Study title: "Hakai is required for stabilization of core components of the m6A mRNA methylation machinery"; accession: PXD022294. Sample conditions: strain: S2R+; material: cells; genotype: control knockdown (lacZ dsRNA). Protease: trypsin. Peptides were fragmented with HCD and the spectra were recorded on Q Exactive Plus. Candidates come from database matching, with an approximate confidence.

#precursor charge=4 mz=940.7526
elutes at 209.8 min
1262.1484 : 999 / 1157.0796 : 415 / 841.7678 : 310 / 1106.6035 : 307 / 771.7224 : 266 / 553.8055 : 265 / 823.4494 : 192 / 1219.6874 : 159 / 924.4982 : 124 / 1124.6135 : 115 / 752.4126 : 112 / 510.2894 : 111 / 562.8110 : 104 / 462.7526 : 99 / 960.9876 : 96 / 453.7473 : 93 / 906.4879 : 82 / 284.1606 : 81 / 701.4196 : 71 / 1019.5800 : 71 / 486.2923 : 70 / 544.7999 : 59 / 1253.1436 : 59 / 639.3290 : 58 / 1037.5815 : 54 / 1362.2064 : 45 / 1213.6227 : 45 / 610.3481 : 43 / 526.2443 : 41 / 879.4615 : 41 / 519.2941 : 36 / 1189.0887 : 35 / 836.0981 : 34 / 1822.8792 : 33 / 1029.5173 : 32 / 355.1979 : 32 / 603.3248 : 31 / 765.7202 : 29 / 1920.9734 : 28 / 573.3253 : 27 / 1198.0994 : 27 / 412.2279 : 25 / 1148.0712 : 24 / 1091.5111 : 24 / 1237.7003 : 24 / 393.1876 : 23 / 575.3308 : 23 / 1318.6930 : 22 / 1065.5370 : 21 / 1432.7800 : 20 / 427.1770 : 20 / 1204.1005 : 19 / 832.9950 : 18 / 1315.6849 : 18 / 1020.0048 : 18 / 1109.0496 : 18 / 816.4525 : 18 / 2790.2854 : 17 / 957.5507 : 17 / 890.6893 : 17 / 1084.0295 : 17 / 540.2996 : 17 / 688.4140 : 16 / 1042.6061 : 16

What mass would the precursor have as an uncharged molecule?
Neutral mass = 4 × (m/z − 1.00728) = 3758.981 Da.

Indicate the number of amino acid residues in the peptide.
Number of residues: 34.

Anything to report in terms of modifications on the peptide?
Yes, list oxidation on M1.

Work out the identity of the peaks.
y4 486.2923 | y5 +S 573.3253 | y6 +K 701.4196 | y7 +D 816.4525 | y12 1432.7800 | y16 1920.9734 | y16++ 960.9876 | y17++ +H 1029.5173 | y20++ +PSA 1157.0796 | y20+++ 771.7224 | y21++ +L 1213.6227 | y22++ +P 1262.1484 | y22+++ 841.7678 | y23++ +I 1318.6930 | y23+++ 879.4615 | y24++ +S 1362.2064 | b4 427.1770 | b5 +V 526.2443 | b6 +L 639.3290 | b7 +L 752.4126 | b8 +A 823.4494 | b8++ 412.2279 | b9 +T 924.4982 | b9++ 462.7526 | b10 +L 1037.5815 | b10++ 519.2941 | b11 +S 1124.6135 | b11++ 562.8110 | b12 +I 1237.7003 | y20-H2O++ 1148.0712 | y22-H2O++ 1253.1436 | b6-CH4SO 575.3308 | b7-CH4SO 688.4140 | b9-H2O 906.4879 | b9-H2O++ 453.7473 | b10-H2O 1019.5800 | b10-H2O++ 510.2894 | b11-H2O 1106.6035 | b11-H2O++ 553.8055 | b12-H2O 1219.6874 | b12-H2O++ 610.3481 | int. PSAH 393.1876 | int. PLPSAH 603.3248

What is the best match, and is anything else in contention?
M[Oxidation]AAHVLLATLSIPLPSAHPEFDRFIEADKSPLEK
Match confidence: near certain

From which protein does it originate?
Eukaryotic translation initiation factor 3 subunit A (eIF3a, Q9VN25), residues 322 to 355.

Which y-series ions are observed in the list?
y4, y5, y6, y7, y12, y16, y17, y20, y21, y22, y23 and y24.